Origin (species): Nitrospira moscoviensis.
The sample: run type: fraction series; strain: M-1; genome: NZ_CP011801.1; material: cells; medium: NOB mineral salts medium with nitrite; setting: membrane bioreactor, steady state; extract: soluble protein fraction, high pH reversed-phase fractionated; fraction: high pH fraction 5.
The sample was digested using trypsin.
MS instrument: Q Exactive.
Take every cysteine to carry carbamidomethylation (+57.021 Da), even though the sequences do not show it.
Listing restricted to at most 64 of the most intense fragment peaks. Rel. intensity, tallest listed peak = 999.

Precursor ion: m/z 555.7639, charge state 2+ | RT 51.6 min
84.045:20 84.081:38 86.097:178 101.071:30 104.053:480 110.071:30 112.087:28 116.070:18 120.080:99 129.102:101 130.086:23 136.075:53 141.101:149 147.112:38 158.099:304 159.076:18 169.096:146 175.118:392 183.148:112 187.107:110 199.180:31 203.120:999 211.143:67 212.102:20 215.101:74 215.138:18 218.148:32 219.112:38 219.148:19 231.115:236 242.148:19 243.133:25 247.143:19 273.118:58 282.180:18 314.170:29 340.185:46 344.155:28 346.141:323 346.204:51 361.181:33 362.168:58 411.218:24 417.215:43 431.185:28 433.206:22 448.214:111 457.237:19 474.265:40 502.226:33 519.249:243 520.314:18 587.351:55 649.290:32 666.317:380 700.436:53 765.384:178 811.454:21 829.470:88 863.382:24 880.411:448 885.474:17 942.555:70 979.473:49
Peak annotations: y1 at 175.12; y3 at 361.18; y4 at 448.21; y5 at 519.25; y6 at 666.32; y7 at 765.38; y8 at 880.41; y9 at 979.47; b2 at 231.12; b3 at 346.14; y2-NH3 at 273.12; y3-NH3 at 344.16; y4-NH3 at 431.19; y5-NH3 at 502.23; y6-NH3 at 649.29; y8-NH3 at 863.38; a2 at 203.12; int(AS) at 159.08; int(VD-CO) at 187.11; int(VD) at 215.10; int(FA) at 219.11; int(VF-CO) at 219.15; int(VF) at 247.14; int(VDV) at 314.17; int(DVF) at 362.17; int(DVFA) at 433.21; immonium M at 104.05; immonium R-NH3 at 112.09; immonium F at 120.08
Proposed peptide: MVDVFASADR
Certainty: secure
Other candidates: none in contention
PTMs: none | Chemical formula: C47H75N13O16S | Matched intensity: 70% | Protein: Uncharacterized protein (NITMOv2_4221, A0A0K2GI29) | Position in protein: 168-177 | Neutral mass: 1109.513 Da